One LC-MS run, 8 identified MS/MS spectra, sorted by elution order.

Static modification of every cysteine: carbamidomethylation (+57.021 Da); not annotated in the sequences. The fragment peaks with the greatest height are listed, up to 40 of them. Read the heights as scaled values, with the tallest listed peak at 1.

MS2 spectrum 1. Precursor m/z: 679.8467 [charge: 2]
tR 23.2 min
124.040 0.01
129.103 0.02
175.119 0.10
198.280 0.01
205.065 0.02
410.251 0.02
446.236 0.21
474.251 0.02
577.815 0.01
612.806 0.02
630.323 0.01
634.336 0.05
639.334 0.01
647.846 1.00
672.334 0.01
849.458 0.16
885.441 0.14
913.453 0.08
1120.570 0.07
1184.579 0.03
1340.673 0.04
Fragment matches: precursor-64^2 647.846 | y4 446.236 | b9-64 849.458 | y9 885.441 | y1 175.119 | b9 913.453 | b12-64 1120.570 | b12 1184.579 | b4-64 410.251 | b2 205.065 | b4 474.251 | y11^2 577.815
Peptide: GM(ox)LRPGLGDVGDR
Confidence: high, 90%

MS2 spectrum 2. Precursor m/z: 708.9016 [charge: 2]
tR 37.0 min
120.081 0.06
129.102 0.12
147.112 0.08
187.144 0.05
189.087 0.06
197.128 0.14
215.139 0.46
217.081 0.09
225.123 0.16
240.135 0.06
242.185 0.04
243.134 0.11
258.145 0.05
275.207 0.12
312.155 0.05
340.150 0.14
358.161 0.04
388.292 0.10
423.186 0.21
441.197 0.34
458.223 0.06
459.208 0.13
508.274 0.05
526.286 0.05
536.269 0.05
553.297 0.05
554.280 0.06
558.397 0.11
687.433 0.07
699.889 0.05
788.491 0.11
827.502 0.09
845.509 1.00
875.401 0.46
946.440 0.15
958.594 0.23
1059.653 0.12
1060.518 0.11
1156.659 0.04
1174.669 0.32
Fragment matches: y8 845.509 | a2 215.139 | b4-18 441.197 | y11 1174.669 | y9 958.594 | b2-18 225.123 | b3-18 340.150 | b4 459.208 | y1-18 129.102 | y2 275.207 | b2 243.134 | y7 788.491 | y5 558.397 | y3 388.292 | y8-18 827.502 | internal-DT 217.081 | y1 147.112 | y6 687.433 | internal-DT-28 189.087 | b5-18 554.280 | precursor-18^2 699.889 | internal-IK 242.185 | b3 358.161 | y11-18 1156.659
Peptide: EIDTIGTEGIIKK
Confidence: very high, 99%

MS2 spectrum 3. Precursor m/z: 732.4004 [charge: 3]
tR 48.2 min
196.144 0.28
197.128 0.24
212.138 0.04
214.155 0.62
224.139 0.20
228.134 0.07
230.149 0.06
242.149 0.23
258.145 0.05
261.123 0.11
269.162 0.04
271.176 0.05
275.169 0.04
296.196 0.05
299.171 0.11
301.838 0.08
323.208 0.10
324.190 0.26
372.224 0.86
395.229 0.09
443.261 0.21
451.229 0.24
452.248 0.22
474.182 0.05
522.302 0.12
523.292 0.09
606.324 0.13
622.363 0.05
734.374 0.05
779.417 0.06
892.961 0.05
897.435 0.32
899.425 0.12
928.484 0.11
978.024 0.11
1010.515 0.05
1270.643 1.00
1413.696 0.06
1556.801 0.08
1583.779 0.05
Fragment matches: y10 1270.643 | y3 372.224 | a2 214.155 | y7 897.435 | b3-17 324.190 | b2 242.149 | b5-17 452.248 | y4 443.261 | b2-18 224.139 | y5 606.324 | b6-18 522.302 | internal-PY 261.123 | internal-VAGA 299.171 | b3-18 323.208 | b4-17 395.229 | b6-17 523.292 | y13 1556.801 | internal-VAG 228.134 | internal-TK 230.149 | y6 734.374 | y8 1010.515 | b7-17 622.363 | y2-17 258.145 | y2 275.169 | internal-TK-18 212.138
Peptide: QIVAGAVGTKPYIYQYAPQK
Confidence: very high, 99%

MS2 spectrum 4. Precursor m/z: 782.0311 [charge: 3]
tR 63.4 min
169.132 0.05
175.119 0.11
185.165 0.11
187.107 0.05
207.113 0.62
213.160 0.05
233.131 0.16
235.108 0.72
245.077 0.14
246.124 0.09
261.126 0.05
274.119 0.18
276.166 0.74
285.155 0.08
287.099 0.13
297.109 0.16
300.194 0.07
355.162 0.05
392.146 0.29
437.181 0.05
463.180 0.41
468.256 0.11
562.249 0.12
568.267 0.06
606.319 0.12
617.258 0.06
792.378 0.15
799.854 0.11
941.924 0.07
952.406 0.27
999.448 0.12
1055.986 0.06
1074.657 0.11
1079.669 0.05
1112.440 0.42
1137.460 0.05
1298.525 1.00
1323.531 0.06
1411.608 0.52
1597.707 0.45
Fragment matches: y10 1298.525 | y2 276.166 | b2 235.108 | a2 207.113 | y11 1411.608 | y13 1597.707 | y9 1112.440 | y8 952.406 | y7 792.378 | internal-DNG 287.099 | y5 606.319 | internal-VI-28 185.165 | y1 175.119 | internal-NGI 285.155 | internal-ISV 300.194 | b6-17 617.258 | internal-VI 213.160 | internal-SV 187.107
Peptide: YALDNGISVIWCCGESKDTR
Confidence: very high, 99%

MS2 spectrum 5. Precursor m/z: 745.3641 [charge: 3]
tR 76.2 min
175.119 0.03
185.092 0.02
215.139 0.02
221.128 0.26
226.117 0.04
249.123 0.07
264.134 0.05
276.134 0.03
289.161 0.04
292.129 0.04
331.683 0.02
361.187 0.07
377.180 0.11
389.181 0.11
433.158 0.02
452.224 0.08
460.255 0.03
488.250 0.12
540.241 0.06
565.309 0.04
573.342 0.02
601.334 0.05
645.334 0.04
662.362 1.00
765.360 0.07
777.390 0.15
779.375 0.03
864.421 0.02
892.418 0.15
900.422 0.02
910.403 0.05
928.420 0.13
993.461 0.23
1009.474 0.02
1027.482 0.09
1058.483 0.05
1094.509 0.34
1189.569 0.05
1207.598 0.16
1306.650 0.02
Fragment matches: y5 662.362 | y9 1094.509 | a2 221.128 | y8 993.461 | y10 1207.598 | y7 892.418 | y6 777.390 | b8 928.420 | internal-PLYN 488.250 | internal-QYP 389.181 | b3 377.180 | b9 1027.482 | y3 452.224 | b7 765.360 | b2 249.123 | b4 540.241 | internal-PAGYVL 601.334 | internal-QY-28 264.134 | y10-18 1189.569 | b8-18 910.403 | y2 289.161 | internal-QY 292.129 | internal-PAG 226.117 | y5-17 645.334 | y4 565.309 | y1 175.119 | internal-FQ 276.134 | y5^2 331.683 | b9-18 1009.474 | y11 1306.650 | internal-LT 215.139 | internal-TTDD 433.158 | a8 900.422
Peptide: TFQYPAGYVLTTDDPLYNR
Confidence: very high, 99%

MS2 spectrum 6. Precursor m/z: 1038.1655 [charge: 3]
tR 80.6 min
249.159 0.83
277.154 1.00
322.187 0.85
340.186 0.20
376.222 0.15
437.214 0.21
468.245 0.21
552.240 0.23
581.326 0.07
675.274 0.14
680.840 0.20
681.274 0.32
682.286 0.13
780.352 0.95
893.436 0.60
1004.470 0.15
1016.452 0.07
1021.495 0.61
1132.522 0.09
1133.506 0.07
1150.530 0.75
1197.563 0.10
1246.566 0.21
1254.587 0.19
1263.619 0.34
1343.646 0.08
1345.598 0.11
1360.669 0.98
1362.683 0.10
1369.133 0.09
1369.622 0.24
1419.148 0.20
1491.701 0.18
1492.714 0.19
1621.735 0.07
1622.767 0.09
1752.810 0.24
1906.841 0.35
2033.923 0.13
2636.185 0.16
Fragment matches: b2 277.154 | y11 1360.669 | y6 780.352 | y2 322.187 | a2 249.159 | y9 1150.530 | y8 1021.495 | y7 893.436 | y16 1906.841 | y10 1263.619 | y5 681.274 | b16 1752.810 | y4 552.240 | internal-PLEQ 468.245 | y3 437.214 | internal-PLE 340.186 | y11^2 680.840 | y12 13C 1492.714 | y12 1491.701 | y23 2636.185 | y8-17 1004.470 | b3 376.222 | y24^2 1369.133 | y9-18 1132.522 | y11-17 1343.646 | y9-17 1133.506 | internal-PLEQI 581.326
Peptide: IYVTENGTSLKGENDMPLEQIVEDDFR
Confidence: very high, 99%

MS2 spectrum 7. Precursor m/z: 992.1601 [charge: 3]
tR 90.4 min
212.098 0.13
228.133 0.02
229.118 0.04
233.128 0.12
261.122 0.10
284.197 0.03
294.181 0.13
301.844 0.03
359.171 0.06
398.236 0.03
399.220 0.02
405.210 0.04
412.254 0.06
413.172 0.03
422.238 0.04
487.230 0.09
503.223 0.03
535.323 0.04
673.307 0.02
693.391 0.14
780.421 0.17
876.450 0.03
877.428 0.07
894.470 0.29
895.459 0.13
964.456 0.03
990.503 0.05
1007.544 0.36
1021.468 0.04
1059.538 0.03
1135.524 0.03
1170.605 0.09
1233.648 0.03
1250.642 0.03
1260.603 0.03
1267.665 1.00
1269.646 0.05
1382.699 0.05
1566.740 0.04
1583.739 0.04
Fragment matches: y11 1267.665 | y9 1007.544 | y8 894.470 | y7 780.421 | y6 693.391 | y2 294.181 | internal-PY-28 233.128 | internal-PY 261.122 | internal-PNFQ 487.230 | y10 1170.605 | y8-17 877.428 | internal-PNF 359.171 | y3 422.238 | internal-ID 229.118 | y3-17 405.210 | y4 535.323 | y14-17 1566.740 | b13-18 1260.603 | y11-17 1250.642 | y8-18 876.450 | internal-IGL 284.197 | b5 503.223 | internal-GLID 399.220 | internal-LN 228.133
Peptide: GSPNFQSYGGIGLIDSNPYLNSGTLQFK
Confidence: high, 90%

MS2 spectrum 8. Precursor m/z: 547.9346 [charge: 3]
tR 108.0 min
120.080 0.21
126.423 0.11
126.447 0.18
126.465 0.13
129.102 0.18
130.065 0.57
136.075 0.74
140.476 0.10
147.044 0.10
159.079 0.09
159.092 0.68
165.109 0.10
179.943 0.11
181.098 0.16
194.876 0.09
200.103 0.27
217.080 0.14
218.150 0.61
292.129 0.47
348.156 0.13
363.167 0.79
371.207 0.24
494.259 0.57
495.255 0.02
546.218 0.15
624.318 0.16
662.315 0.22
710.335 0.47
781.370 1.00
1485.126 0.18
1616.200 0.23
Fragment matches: y7 781.370 | b3 363.167 | Imm-Y 136.075 | Imm-W 159.092 | y2 218.150 | y4 494.259 | y6 710.335 | b2 292.129 | internal-QA 200.103 | internal-ALW 371.207 | Imm-F 120.080 | y1-18 129.102 | internal-SE 217.080 | internal-FEA 348.156
Peptide: YQALWAQASEFEAK
Confidence: high, 90%

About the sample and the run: The biological source of the sample is Sordaria macrospora. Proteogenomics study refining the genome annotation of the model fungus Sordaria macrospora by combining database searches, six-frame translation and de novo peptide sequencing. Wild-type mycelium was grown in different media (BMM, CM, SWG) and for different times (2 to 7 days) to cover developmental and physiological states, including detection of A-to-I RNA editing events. The enzyme used for digestion was trypsin.